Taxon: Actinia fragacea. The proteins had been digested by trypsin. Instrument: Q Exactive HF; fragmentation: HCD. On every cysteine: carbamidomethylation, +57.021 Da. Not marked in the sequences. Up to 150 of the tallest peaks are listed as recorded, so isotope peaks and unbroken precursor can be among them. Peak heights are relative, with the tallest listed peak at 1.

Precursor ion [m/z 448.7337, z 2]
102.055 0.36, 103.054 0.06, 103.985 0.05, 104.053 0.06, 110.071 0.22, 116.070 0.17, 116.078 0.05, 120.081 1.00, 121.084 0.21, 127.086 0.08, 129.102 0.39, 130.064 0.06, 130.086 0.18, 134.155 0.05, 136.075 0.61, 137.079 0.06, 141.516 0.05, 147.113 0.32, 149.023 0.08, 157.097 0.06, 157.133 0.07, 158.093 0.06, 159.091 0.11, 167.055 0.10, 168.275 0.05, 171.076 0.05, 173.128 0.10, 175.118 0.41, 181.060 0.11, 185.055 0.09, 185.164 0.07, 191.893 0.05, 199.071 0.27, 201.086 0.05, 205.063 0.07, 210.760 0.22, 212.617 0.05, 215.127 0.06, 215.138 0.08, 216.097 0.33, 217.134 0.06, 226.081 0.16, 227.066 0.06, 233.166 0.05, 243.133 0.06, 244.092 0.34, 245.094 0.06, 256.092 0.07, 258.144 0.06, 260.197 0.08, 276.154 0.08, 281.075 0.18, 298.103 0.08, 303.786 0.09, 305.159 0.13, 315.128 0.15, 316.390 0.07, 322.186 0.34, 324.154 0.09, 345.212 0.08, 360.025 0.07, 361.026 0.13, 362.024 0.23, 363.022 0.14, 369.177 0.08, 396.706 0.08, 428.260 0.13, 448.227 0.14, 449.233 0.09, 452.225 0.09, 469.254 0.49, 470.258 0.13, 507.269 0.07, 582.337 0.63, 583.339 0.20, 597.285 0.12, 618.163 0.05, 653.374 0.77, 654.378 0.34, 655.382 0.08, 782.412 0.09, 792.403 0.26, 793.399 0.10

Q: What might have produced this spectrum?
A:
- NEALFFR (0.99)

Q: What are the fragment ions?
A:
ion	m/z
immonium E	102.055
immonium F	120.081
immonium F 13C	121.084
y1-NH3	158.093
y1	175.118
int(EA)	201.086
a2	216.097
b2-H2O	226.081
b2-NH3	227.066
b2	244.092
b2 13C	245.094
b3-NH3	298.103
y2-NH3	305.159
b3	315.128
y2	322.186
y3-NH3	452.225
y3	469.254
y3 13C	470.258
y4	582.337
y4 13C	583.339
y5	653.374
y5 13C	654.378
y5 13C2	655.382
y6	782.412

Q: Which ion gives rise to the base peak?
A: Peak at m/z 120.081, assigned immonium F: the immonium ion of phenylalanine.

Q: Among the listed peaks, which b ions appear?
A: b2 and b3.